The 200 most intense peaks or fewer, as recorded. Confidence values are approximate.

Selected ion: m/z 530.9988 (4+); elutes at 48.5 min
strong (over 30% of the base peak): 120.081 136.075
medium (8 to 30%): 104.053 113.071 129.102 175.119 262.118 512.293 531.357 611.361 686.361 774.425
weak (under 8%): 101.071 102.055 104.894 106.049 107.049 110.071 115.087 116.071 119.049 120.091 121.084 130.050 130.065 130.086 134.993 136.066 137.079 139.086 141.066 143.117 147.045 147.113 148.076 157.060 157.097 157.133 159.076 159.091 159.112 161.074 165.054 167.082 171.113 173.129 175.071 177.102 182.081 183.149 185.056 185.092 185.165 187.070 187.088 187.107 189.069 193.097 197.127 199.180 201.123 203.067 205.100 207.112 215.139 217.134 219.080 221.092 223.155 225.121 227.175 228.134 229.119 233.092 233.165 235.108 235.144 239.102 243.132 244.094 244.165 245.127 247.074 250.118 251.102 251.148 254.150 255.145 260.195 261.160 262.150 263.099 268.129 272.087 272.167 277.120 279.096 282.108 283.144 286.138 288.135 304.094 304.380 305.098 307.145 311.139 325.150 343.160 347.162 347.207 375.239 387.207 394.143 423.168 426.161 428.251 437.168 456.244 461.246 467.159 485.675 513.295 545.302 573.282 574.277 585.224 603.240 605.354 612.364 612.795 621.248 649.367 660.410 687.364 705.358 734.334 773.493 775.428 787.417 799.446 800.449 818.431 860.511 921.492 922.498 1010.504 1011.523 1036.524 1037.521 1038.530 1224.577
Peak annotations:
175.12  y1
262.15  y2
375.24  y3
512.29  y4
611.36  y5
774.43  y6
921.49  y7
461.25  y7(2+)
1036.52  y8
1224.58  y10
612.80  y10(2+)
279.10  b2
621.25  b6
734.33  b7
245.13  y2-NH3
603.24  b6-H2O
251.10  a2
141.07  int TG-H2O
143.12  int GI-CO
157.10  int PS-CO
159.08  int TG
161.07  int GM-CO
167.08  int PS-H2O
171.11  int GI
173.13  int LS-CO
185.09  int PS
189.07  int GM
193.10  int YG-CO
201.12  int LS
219.08  int MD-CO
221.09  int YG
223.16  int HL-CO
247.07  int MD
251.15  int HL
268.13  int PST-H2O
283.14  int FY-CO
286.14  int PST
304.09  int GMD
311.14  int FY
343.16  int PSTG
394.14  int MDF
456.24  int PSTGI
467.16  int YGMD
104.05  immonium M
110.07  immonium H
120.08  immonium F
136.08  immonium Y
121.08  immonium F 13C
137.08  immonium Y 13C
305.10  int GMD 13C
513.30  y4 13C
612.36  y5 13C
775.43  y6 13C
922.50  y7 13C
1037.52  y8 13C
1038.53  y8 13C2
Ranking:
  YDPSTGIYGMDFYVHLSR (confidence 0.99)
Precursor error: -0.6 ppm | Share of listed intensity explained: 62% | Backbone bonds with an ion: 12 of 17

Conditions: Material from Prorocentrum donghaiense was analysed. The sample: material: cells (field phytoplankton); setting: coastal sea, dinoflagellate bloom area; extract: tryptic peptides, high-pH reversed-phase fraction. The proteins were cleaved with trypsin. Spectra were recorded on Q Exactive HF using HCD fragmentation.